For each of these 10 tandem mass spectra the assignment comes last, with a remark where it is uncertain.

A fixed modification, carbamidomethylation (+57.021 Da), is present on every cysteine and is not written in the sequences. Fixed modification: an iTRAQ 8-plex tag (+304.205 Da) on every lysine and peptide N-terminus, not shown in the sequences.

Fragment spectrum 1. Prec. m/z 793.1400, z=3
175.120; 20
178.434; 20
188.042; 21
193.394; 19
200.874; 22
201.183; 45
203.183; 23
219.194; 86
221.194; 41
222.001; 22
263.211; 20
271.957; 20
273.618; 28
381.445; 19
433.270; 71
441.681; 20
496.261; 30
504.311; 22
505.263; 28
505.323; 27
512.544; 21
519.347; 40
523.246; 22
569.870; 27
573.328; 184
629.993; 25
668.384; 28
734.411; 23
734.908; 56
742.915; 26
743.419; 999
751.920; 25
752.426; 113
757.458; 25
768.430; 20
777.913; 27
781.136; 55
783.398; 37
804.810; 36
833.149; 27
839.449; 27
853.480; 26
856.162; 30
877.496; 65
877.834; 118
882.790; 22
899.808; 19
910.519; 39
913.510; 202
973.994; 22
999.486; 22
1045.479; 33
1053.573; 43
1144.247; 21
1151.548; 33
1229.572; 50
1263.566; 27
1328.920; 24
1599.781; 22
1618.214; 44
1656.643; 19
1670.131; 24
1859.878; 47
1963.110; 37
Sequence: none found

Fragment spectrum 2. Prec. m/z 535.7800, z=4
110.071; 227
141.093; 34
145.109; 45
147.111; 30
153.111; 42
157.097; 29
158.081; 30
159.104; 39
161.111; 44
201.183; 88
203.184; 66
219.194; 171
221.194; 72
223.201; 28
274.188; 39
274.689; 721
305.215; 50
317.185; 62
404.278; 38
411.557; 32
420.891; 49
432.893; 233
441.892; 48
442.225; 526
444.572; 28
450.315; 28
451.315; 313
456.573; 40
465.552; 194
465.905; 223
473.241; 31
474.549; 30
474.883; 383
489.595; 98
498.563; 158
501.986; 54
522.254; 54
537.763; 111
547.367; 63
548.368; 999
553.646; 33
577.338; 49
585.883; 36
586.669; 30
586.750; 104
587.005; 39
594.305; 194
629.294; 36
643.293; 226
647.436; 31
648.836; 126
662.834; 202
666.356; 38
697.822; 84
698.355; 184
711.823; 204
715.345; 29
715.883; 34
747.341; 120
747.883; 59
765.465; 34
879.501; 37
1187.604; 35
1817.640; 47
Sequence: SM[+15.9949]SS[+79.9663]LHELHAVPK
Match confidence: tentative, 55%
Runners-up: SM[+15.9949]S[+79.9663]SLHELHAVPK - doubtful, 30%; S[+79.9663]M[+15.9949]SSLHELHAVPK - doubtful, 15%
Peak annotations for the first candidate: 451.32 -> y1, 548.37 -> y2, 274.69 -> y2^2, 647.44 -> y3, 586.75 -> b7^2, 643.29 -> b8^2, 711.82 -> b9^2, 474.88 -> b9^3, 747.34 -> b10^2, 498.56 -> b10^3, 473.24 -> b6-H3PO4^2, 537.76 -> b7-H3PO4^2, 1187.60 -> b8-H3PO4, 594.31 -> b8-H3PO4^2, 662.83 -> b9-H3PO4^2, 698.36 -> b10-H3PO4^2, 747.88 -> b11-H3PO4^2, 110.07 -> immonium H, 305.22 -> intact tag

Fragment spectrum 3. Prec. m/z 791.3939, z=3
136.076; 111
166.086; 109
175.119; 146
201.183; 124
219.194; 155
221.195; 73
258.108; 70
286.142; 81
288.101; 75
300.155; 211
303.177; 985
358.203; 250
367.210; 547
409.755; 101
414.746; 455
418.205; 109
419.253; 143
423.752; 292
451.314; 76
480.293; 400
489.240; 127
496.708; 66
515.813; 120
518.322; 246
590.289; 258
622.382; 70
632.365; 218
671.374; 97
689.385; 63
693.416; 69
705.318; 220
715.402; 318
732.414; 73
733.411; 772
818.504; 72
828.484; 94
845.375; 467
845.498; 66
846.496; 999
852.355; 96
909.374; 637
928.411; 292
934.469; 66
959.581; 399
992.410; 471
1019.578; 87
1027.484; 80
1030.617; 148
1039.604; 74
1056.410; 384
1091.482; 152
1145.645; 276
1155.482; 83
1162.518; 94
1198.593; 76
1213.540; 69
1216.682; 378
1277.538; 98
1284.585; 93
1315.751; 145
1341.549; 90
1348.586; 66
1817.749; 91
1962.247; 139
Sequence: NVNTILADAVM[+15.9949]GM[+15.9949]DTADQR isolated at M+1
Match confidence: confident, 99%
Calculated monoisotopic mass: 2370.1462 Da
Bonds covered: 18 of 18
Peak annotations: 175.12 -> y1, 303.18 -> y2, 418.21 -> y3, 489.24 -> y4, 590.29 -> y5, 705.32 -> y6, 852.36 -> y7, 909.37 -> y8, 1056.41 -> y9, 1155.48 -> y10, 1341.55 -> y12, 419.25 -> b1, 518.32 -> b2, 632.37 -> b3, 733.41 -> b4, 846.50 -> b5, 959.58 -> b6, 1030.62 -> b7, 1145.65 -> b8, 1216.68 -> b9, 1315.75 -> b10, 845.38 -> y8-CH4SO, 992.41 -> y9-CH4SO, 1091.48 -> y10-CH4SO, 1162.52 -> y11-CH4SO, 1277.54 -> y12-CH4SO, 1348.59 -> y13-CH4SO, 715.40 -> b4-H2O, 828.48 -> b5-H2O, 818.50 -> a5, 258.11 -> internal ADA, 286.14 -> internal DAV, 300.16 -> internal LAD

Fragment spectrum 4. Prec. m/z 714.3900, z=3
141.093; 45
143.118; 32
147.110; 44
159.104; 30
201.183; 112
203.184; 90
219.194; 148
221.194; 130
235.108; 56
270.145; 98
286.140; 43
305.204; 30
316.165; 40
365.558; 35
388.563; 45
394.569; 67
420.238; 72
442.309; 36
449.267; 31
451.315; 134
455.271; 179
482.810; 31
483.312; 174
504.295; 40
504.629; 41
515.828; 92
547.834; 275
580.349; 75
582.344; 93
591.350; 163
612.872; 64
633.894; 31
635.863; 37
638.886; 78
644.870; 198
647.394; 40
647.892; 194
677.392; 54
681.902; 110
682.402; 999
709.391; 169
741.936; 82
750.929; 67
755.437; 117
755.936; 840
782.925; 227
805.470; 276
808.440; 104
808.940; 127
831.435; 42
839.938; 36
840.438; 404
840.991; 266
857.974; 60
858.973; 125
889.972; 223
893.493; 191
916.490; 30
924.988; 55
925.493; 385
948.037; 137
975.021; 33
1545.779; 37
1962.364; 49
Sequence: none found

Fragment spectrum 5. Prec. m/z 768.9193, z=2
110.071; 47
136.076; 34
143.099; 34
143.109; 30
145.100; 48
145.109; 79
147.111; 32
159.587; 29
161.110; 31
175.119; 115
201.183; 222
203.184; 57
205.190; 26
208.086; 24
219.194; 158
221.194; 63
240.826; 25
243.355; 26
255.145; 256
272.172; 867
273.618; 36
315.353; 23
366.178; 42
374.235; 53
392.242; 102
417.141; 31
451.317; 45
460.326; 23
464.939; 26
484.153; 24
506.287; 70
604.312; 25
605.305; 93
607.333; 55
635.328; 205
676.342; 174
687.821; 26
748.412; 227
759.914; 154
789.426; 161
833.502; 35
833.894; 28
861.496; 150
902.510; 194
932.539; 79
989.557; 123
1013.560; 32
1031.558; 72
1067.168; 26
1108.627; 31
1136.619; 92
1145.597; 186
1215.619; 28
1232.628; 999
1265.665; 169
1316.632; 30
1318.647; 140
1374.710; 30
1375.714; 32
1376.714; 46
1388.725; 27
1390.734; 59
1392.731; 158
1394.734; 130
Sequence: SNELIAGFEPR
Match confidence: confident, 99%
Calculated monoisotopic mass: 1535.8251 Da
Bonds covered: 10 of 10
Peak annotations: 175.12 -> y1, 272.17 -> y2, 605.31 -> y5, 676.34 -> y6, 789.43 -> y7, 902.51 -> y8, 1031.56 -> y9, 1145.60 -> y10, 392.24 -> b1, 506.29 -> b2, 635.33 -> b3, 748.41 -> b4, 861.50 -> b5, 932.54 -> b6, 989.56 -> b7, 1136.62 -> b8, 1265.67 -> b9, 255.15 -> y2-NH3, 1013.56 -> y9-H2O, 607.33 -> a3, 833.50 -> a5, 1108.63 -> a8, 759.91 -> parent-H2O^2

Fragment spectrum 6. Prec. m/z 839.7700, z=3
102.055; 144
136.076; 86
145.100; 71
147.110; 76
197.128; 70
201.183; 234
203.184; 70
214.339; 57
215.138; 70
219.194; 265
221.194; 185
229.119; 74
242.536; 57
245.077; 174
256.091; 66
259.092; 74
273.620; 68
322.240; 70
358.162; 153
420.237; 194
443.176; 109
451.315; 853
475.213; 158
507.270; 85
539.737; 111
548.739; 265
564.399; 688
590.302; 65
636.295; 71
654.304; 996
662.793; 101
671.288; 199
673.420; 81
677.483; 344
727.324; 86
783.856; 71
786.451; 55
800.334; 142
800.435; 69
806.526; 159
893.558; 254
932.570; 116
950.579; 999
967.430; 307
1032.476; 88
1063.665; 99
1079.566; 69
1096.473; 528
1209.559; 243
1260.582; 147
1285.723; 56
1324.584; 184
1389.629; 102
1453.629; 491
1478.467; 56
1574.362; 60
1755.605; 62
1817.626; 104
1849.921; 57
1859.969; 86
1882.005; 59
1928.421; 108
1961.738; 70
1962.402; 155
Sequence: DSM[+15.9949]PSEELDEIGSELLK isolated at M+1
Match confidence: confident, 99%
Calculated monoisotopic mass: 2515.2825 Da
Bonds covered: 14 of 16
Peak annotations: 451.32 -> y1, 564.40 -> y2, 677.48 -> y3, 806.53 -> y4, 893.56 -> y5, 950.58 -> y6, 1063.67 -> y7, 420.24 -> b1, 507.27 -> b2, 654.30 -> b3, 967.43 -> b6, 1096.47 -> b7, 1209.56 -> b8, 1324.58 -> b9, 1453.63 -> b10, 932.57 -> y6-H2O, 590.30 -> b3-CH4SO, 636.30 -> b3-H2O, 1032.48 -> b7-CH4SO, 1260.58 -> b9-CH4SO, 1389.63 -> b10-CH4SO, 229.12 -> internal LD, 245.08 -> internal DE, 259.09 -> internal EE, 358.16 -> internal ELD, 443.18 -> internal PSEE, 671.29 -> internal PSEELD, 102.06 -> immonium E

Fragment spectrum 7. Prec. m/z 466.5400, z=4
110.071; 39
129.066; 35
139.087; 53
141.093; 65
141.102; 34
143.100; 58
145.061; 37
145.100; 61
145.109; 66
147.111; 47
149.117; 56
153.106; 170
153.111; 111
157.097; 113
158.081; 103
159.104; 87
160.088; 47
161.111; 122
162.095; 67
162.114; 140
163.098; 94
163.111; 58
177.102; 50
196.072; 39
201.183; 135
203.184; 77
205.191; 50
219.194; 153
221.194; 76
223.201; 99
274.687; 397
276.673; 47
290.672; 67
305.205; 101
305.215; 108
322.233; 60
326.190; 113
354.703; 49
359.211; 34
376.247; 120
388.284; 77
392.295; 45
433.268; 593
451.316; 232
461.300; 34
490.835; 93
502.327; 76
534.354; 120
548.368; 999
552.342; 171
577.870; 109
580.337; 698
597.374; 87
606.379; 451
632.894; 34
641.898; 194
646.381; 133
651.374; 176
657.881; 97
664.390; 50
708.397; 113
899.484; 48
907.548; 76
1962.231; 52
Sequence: AGFAGSSKPK isolated at M+1
Match confidence: confident, 99%
Calculated monoisotopic mass: 1861.1190 Da
Bonds covered: 9 of 9
Peak annotations: 451.32 -> y1, 548.37 -> y2, 274.69 -> y2^2, 490.84 -> y3^2, 534.35 -> y4^2, 577.87 -> y5^2, 606.38 -> y6^2, 641.90 -> y7^2, 376.25 -> b1, 433.27 -> b2, 580.34 -> b3, 651.37 -> b4, 708.40 -> b5, 657.88 -> b8^2, 597.37 -> y6-H2O^2, 632.89 -> y7-H2O^2, 552.34 -> a3, 129.07 -> internal AG, 145.06 -> internal GS, 664.39 -> internal GSSK, 305.22 -> intact tag

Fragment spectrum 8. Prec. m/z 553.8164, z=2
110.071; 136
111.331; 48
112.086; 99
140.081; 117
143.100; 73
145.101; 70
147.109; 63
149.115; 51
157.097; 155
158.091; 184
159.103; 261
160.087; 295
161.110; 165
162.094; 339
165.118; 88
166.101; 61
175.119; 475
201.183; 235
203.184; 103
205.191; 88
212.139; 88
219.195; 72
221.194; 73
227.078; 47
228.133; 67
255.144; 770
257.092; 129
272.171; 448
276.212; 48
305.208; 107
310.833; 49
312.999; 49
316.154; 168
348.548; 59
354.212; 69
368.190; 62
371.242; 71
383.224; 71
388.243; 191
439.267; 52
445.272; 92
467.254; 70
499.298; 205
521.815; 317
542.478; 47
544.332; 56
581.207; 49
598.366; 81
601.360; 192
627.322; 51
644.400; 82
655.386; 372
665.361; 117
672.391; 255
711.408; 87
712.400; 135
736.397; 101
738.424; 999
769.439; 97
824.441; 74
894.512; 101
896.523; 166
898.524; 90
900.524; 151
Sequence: M[+15.9949]GVGAVPR
Match confidence: confident, 99%
Calculated monoisotopic mass: 1105.6221 Da
Bonds covered: 7 of 7
Peak annotations: 175.12 -> y1, 272.17 -> y2, 371.24 -> y3, 499.30 -> y5, 598.37 -> y6, 655.39 -> y7, 665.36 -> b4, 736.40 -> b5, 158.09 -> y1-NH3, 255.14 -> y2-NH3, 354.21 -> y3-NH3, 445.27 -> b2-CH4SO, 544.33 -> b3-CH4SO, 601.36 -> b4-CH4SO, 672.39 -> b5-CH4SO, 521.82 -> parent-CH4SO^2, 228.13 -> internal VGA, 112.09 -> immonium R-NH3, 305.21 -> intact tag

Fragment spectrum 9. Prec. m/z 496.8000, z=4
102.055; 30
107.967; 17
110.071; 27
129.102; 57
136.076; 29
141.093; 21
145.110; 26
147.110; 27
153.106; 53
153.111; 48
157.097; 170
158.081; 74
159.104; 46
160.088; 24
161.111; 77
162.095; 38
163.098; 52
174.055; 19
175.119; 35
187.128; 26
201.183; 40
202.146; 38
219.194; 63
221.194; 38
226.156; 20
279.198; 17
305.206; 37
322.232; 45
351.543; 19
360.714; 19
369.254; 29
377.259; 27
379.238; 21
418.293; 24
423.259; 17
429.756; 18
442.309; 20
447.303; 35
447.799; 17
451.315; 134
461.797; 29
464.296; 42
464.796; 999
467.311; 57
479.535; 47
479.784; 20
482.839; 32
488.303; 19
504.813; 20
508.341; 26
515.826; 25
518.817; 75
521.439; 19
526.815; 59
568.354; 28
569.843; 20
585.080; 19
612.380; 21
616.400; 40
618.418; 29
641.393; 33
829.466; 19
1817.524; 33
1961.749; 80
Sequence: no peptide assigned

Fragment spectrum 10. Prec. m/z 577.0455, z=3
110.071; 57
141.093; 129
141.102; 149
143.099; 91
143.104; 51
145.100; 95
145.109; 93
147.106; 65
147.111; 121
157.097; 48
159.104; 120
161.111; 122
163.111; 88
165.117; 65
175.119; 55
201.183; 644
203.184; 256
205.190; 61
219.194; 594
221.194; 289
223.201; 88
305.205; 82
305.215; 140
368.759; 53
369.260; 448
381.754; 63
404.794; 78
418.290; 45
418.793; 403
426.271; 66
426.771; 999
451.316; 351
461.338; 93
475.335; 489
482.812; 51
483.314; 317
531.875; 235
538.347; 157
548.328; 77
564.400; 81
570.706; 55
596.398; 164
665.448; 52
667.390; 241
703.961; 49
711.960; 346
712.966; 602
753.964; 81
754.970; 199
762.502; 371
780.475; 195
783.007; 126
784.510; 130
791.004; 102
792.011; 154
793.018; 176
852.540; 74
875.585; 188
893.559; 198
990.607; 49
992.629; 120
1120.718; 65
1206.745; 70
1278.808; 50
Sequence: KVLIESK
Match confidence: confident, 99%
Calculated monoisotopic mass: 1728.1277 Da
Bonds covered: 6 of 6
Peak annotations: 451.32 -> y1, 538.35 -> y2, 667.39 -> y3, 780.48 -> y4, 893.56 -> y5, 992.63 -> y6, 369.26 -> b1^2, 418.79 -> b2^2, 475.34 -> b3^2, 531.88 -> b4^2, 596.40 -> b5^2, 1278.81 -> b6, 305.22 -> intact tag

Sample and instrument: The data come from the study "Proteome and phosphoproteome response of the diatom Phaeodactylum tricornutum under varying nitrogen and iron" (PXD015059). In terms of species, the sample is from Phaeodactylum tricornutum. Run on LTQ Orbitrap Velos.